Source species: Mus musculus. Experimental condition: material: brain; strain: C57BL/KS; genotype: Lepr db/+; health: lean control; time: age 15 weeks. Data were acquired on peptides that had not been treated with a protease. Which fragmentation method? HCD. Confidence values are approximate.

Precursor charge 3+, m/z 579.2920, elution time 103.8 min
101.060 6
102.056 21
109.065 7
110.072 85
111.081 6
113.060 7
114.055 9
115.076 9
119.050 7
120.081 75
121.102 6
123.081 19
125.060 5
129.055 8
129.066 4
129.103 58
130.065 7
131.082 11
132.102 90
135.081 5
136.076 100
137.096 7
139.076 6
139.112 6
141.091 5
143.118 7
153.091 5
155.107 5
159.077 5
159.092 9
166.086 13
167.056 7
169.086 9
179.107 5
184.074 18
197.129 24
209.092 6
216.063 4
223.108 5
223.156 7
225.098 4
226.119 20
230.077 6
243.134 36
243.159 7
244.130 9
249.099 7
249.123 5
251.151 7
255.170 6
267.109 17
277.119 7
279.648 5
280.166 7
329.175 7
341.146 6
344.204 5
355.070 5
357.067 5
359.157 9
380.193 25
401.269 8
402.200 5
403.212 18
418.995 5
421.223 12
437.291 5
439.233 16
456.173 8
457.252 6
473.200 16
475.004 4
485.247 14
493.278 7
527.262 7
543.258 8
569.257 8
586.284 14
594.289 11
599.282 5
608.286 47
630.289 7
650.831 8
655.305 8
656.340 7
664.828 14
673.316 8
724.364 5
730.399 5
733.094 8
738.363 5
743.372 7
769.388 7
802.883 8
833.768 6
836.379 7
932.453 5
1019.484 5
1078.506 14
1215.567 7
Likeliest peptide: DKDNLSYIEHIFEI (prob. 98%)
Modifications: none; Elemental formula: C79H118N18O26; Explained intensity: 58%; Backbone bonds with an ion: 11 of 13; Observed mass: 1734.854 Da; Order not fixed by the main ion series: D1-K2, I8-E9
What each peak is: [(102.056, "E immonium"), (110.072, "H immonium"), (114.055, "b2-NH3++"), (120.081, "F immonium"), (132.102, "y1+"), (136.076, "Y immonium"), (223.156, "internal HI-CO"), (226.119, "b2-H2O+"), (230.077, "internal DN"), (243.134, "y2-H2O+"), (244.130, "b2+"), (249.099, "internal EH-H2O"), (249.123, "internal FE-CO"), (251.151, "internal HI"), (267.109, "internal EH"), (277.119, "internal FE"), (341.146, "b3-H2O+"), (359.157, "b3+"), (380.193, "internal IEH"), (456.173, "b4-NH3+"), (473.200, "b4+"), (493.278, "internal IEHI"), (527.262, "internal EHIF"), (543.258, "internal YIEH"), (569.257, "b5-NH3+"), (586.284, "b5+"), (599.282, "b10-H2O++"), (608.286, "b10++"), (655.305, "b6-H2O+"), (664.828, "b11++"), (673.316, "b6+"), (738.363, "b12++"), (769.388, "y6-H2O+"), (802.883, "b13++"), (836.379, "b7+"), (1078.506, "b9+"), (1215.567, "b10+")]